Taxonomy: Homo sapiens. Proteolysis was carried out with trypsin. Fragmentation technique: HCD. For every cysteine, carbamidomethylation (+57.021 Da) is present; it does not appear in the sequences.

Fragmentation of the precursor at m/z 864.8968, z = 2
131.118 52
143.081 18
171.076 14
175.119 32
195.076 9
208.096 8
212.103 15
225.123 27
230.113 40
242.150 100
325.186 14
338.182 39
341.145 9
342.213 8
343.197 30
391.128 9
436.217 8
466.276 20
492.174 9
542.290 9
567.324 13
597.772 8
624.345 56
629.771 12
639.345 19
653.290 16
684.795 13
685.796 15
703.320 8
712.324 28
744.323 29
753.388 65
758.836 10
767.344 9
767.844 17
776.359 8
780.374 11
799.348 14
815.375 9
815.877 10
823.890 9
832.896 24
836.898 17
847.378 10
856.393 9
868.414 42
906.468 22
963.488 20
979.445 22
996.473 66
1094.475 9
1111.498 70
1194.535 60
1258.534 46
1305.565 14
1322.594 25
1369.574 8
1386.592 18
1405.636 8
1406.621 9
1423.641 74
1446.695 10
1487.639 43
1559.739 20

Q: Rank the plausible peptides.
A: LQTQM[Oxidation]DQDEGTKYR [99%]

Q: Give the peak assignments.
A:
175.119,y1
212.103,internal-QT-H2O
225.123,b2-NH3
230.113,internal-QT
242.150,b2
325.186,b3-H2O
338.182,y2
343.197,b3
391.128,internal-QM[Oxidation]D
466.276,y3
492.174,internal-TQM[Oxidation]D
567.324,y4
597.772,y10-CH4SO 2+
624.345,y5
629.771,y10 2+
684.795,y11-H2O 2+
712.324,y12-CH4SO 2+
744.323,y12 2+
753.388,y6
799.348,y13-H2O 2+
832.896,p-CH4SO 2+
868.414,y7
979.445,y8-NH3
996.473,y8
1094.475,y9-NH3
1111.498,y9
1194.535,y10-CH4SO
1258.534,y10
1322.594,y11-CH4SO
1369.574,y11-NH3
1386.592,y11
1423.641,y12-CH4SO
1487.639,y12

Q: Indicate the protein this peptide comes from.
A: Conserved oligomeric Golgi complex subunit 3 (COG3, Q96JB2), residues 115 to 128.

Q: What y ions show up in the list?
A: y1, y2, y3, y4, y5, y6, y7, y8, y9, y10, y11 and y12.